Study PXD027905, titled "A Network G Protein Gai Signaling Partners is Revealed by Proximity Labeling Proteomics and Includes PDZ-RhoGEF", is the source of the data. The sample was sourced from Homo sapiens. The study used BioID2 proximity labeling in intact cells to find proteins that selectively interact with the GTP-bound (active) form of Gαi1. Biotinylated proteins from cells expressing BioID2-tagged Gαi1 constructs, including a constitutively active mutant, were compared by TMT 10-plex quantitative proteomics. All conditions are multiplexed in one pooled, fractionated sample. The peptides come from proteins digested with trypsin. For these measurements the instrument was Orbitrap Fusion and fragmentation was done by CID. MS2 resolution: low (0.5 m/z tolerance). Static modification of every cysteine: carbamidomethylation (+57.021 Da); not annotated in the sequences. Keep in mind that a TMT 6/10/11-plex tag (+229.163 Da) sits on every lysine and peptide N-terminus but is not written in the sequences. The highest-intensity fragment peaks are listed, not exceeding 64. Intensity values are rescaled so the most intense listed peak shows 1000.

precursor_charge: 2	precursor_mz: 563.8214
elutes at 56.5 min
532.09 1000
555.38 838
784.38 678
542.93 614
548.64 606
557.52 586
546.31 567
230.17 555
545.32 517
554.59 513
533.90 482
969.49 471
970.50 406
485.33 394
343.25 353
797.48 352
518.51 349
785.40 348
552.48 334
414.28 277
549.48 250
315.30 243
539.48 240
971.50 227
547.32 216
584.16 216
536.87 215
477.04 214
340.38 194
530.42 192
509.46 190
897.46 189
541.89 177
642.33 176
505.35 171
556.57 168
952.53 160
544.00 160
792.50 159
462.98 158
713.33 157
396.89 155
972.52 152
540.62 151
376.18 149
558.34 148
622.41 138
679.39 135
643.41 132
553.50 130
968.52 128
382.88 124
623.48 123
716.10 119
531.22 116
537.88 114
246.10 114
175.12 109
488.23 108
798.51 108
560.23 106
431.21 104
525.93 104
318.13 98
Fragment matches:
y1 175.12
y4 505.35
y5 642.33
y6 713.33
y7 784.38
b1 343.25
b2 414.28
b3 485.33
b4 622.41
b5 679.39
b6 792.50
b7 952.53
y2-NH3 318.13
y3-NH3 431.21
y4-NH3 488.23
a1 315.30
prec-H2O^2 554.59
y7 13C 785.40
First choice: IAAHGLCR [secure]
Mods: only the fixed ones
Elemental formula: C45[13C]4H84N15[15N]O12S
Mass error: +0.2 ppm
Explained intensity: 25%
Backbone bonds with an ion: 7 of 7
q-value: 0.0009
Protein: Protein FAM91A1 (FAM91A1, Q658Y4)
Stretches of unproven order: none